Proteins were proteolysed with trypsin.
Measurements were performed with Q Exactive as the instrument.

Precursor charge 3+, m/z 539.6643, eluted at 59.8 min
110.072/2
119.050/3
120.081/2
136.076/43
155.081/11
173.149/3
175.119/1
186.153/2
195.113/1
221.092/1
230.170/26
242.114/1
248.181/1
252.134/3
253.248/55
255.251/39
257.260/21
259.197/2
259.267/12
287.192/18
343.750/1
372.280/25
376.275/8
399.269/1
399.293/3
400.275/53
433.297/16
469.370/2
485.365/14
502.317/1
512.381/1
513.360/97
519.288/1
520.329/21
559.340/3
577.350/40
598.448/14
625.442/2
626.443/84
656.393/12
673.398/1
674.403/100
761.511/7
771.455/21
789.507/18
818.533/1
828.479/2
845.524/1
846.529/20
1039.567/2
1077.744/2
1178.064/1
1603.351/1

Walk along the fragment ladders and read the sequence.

Since the precursor at m/z 539.6643 has charge 3+, its neutral mass is 1615.971 Da.

The y-ion series, read from the C-terminus, with a start of 19.018 (water plus a proton):
y1 376.275: +357.257 = K(+229.16)
y2 433.297: +57.022 = G
y3 520.329: +87.032 = S
y4 577.350: +57.021 = G
y5 674.403: +97.053 = P
y6 771.455: +97.052 = P
y7 828.479: +57.024 = G
Difference between MH+ and the last y ion: 788.50 = a gap (residues unknown)

b series, read from the N-terminus, beginning at a proton (1.007):
b1 287.192: +286.185 = G with the terminal +229.16
b2 400.275: +113.083 = L/I
b3 513.360: +113.085 = L/I
b4 626.443: +113.083 = L/I
b5 789.507: +163.064 = Y
b6 846.529: +57.022 = G

For the matched peptide, [+229.1629]-GILLYGPPGSGK[+229.1629], the calculated mass is 1615.970 Da. The mass differences alone cannot distinguish L from I.

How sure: 99%
Peak labels: 136.08 (imm Y) | 155.08 (int(GP)) | 195.11 (int(PP)) | 221.09 (int(YG)) | 230.17 (intact tag) | 242.11 (int(PGS)) | 252.13 (int(GPP)) | 259.20 (a1) | 287.19 (b1) | 372.28 (a2) | 376.28 (y1) | 400.28 (b2) | 433.30 (y2) | 485.37 (a3) | 502.32 (y3-H2O) | 513.36 (b3) | 520.33 (y3) | 559.34 (y4-H2O) | 577.35 (y4) | 598.45 (a4) | 626.44 (b4) | 656.39 (y5-H2O) | 674.40 (y5) | 761.51 (a5) | 771.46 (y6) | 789.51 (b5) | 818.53 (a6) | 828.48 (y7) | 846.53 (b6)